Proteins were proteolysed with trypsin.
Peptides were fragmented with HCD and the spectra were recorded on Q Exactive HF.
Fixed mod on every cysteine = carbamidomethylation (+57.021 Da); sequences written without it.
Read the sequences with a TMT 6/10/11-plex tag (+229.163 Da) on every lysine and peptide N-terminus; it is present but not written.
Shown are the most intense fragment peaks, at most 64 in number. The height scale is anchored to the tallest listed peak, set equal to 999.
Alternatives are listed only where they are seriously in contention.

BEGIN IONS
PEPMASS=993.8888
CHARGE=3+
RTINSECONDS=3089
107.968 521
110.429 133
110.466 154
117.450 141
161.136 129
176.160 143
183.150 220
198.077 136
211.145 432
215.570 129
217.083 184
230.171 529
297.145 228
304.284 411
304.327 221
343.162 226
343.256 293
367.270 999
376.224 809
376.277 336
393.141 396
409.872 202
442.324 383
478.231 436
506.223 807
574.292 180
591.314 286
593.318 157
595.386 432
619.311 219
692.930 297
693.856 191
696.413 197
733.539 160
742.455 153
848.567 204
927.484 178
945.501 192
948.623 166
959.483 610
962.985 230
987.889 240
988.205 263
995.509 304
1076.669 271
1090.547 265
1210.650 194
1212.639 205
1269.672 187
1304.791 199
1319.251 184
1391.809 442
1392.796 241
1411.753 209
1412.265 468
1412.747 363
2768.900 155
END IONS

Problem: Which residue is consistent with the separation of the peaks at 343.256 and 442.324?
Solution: Observed 99.068, residue mass 99.068, matched to valine (V).

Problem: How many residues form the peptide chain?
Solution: Number of residues: 20.

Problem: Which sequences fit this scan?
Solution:
1. LVNWSCTLNSAISDIEVDKK (firm, 99%)

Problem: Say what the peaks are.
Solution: [(376.28, "y1"), (733.54, "y2"), (367.27, "y2++"), (848.57, "y3"), (1076.67, "y5"), (595.39, "y6++"), (1304.79, "y7"), (1391.81, "y8"), (696.41, "y8++"), (1212.64, "y17++"), (1269.67, "y18++"), (343.26, "b1"), (442.32, "b2"), (742.46, "b4"), (1090.55, "b7"), (987.89, "parent-H2O+++"), (988.21, "parent-NH3+++"), (230.17, "whole tag")]

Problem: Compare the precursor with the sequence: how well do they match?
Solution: We calculate m/z 993.8858, so the error is +3.0 ppm.

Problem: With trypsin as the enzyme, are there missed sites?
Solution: missed=1; after K19.